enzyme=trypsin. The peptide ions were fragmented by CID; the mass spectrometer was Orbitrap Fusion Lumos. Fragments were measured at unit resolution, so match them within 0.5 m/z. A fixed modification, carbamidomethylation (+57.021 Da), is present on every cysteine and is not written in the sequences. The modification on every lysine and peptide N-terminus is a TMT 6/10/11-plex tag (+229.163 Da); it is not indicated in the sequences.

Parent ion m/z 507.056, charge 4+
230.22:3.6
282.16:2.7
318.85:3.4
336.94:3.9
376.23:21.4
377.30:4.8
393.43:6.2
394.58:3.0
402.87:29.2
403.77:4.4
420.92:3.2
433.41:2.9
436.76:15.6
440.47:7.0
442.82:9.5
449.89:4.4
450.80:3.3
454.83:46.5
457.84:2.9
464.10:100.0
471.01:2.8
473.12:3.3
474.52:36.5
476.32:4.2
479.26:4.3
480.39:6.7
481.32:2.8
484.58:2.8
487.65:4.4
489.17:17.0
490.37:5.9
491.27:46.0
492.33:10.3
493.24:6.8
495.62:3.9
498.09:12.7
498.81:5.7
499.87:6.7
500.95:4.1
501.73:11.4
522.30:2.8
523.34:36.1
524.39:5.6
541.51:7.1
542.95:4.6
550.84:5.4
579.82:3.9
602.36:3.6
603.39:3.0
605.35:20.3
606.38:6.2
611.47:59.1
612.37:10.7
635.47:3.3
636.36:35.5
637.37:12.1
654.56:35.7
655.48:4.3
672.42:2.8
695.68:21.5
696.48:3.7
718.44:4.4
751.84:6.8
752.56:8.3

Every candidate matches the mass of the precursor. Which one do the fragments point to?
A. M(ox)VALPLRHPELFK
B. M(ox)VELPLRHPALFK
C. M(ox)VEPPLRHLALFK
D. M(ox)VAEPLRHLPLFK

Chosen: B (M(ox)VELPLRHPALFK). Matched b and y ions stand at 14 for A, 21 for B, 17 for C and 15 for D.

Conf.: 0.99
Peaks accounted for: y1 376.23, y2 523.34, y3 636.36, y5^2 402.87, y9^2 654.56, y9^3 436.76, y10^3 474.52, b2 476.32, b3 605.35, b4 718.44, b8^2 611.47, b10^2 695.68, b10^3 464.10, b11^3 501.73, y2 iso1 524.39, b3 iso1 606.38, y3 iso1 637.37